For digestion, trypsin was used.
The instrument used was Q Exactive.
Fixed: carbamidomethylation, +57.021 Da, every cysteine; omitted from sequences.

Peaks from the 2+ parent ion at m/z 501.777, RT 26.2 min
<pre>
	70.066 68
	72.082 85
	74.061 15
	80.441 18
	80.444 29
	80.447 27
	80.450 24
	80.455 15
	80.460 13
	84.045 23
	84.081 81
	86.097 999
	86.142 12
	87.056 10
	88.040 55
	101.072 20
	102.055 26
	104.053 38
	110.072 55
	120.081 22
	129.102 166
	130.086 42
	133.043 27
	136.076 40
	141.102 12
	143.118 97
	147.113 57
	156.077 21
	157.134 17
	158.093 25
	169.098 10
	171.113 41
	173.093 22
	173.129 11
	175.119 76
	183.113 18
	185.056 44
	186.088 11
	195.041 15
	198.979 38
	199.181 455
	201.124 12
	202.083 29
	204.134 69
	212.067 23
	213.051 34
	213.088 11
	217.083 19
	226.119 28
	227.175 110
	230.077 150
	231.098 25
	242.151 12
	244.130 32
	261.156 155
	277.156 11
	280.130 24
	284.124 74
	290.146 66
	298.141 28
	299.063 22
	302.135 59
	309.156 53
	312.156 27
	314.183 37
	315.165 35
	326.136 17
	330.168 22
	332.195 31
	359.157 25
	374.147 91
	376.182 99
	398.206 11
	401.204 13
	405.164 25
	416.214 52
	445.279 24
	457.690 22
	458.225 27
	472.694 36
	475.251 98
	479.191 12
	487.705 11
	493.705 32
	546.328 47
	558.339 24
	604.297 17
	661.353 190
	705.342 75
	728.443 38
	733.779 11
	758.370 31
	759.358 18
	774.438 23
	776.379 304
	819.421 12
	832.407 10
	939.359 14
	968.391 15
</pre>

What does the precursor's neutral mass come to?
Neutral mass: 1001.539 Da; formula: (m/z − 1.00728) × 2.

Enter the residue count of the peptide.
9 amino acid residues.

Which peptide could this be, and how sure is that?
IIATEVDNK
How sure: very strong

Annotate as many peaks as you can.
72.082 Imm-V, 74.061 Imm-T, 84.045 Imm-E-H2O, 84.081 Imm-K-NH3, 86.097 Imm-L/I, 87.056 Imm-N, 88.040 Imm-D, 102.055 Imm-E, 129.102 y1-H2O, 130.086 y1-NH3, 147.113 y1, 173.093 int. AT, 199.181 a2, 202.083 int. DN-CO, 213.088 int. TE-H2O, 227.175 b2, 230.077 int. DN, 231.098 int. TE, 244.130 y2-NH3, 261.156 y2, 284.124 int. ATE-H2O, 302.135 int. ATE, 312.156 int. TEV-H2O, 330.168 int. TEV, 359.157 y3-NH3, 376.182 y3, 401.204 int. ATEV, 458.225 y4-NH3, 475.251 y4, 604.297 y5, 705.342 y6, 758.370 y7-H2O, 759.358 y7-NH3, 776.379 y7

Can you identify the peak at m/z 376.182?
At m/z 376.182 the ion is y3, which denotes the last 3 residues (DNK), charge 1+.

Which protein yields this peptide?
MinD/ParA family protein (FUT82_15805, A0A0B7GXB9, Treponema phagedenis), residues 183 to 191.

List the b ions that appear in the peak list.
b2.